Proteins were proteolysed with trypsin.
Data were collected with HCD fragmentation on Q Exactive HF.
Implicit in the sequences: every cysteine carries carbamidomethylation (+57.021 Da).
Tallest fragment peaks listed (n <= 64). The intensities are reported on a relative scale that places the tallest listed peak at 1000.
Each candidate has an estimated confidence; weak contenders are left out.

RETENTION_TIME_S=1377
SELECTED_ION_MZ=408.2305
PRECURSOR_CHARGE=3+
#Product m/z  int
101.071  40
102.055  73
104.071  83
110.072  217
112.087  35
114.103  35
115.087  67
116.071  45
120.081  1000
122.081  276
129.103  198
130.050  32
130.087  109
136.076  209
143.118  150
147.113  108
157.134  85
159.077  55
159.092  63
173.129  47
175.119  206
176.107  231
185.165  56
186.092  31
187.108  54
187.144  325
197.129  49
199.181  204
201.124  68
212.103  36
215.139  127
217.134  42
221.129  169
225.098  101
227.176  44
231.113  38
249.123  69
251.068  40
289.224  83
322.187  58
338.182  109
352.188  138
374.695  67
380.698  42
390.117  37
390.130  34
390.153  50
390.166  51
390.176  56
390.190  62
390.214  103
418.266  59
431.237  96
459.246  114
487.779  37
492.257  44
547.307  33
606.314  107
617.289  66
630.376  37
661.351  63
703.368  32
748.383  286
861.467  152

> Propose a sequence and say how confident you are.
FTIISNEEK(me)K (strong, 90%)

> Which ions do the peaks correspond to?
imm(E): 102.055
imm(F): 120.081
y1-H2O: 129.103
y1-NH3: 130.087
y1: 147.113
y3-NH3++: 201.124
a2: 221.129
b2-H2O: 231.113
b2: 249.123
y2: 289.224
y6++: 374.695
y3: 418.266
y7++: 431.237
y8++: 487.779
y4: 547.307
y5: 661.351
y6: 748.383
y7: 861.467

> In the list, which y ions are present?
y1, y2, y3, y4, y5, y6, y7 and y8.

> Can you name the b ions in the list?
b2.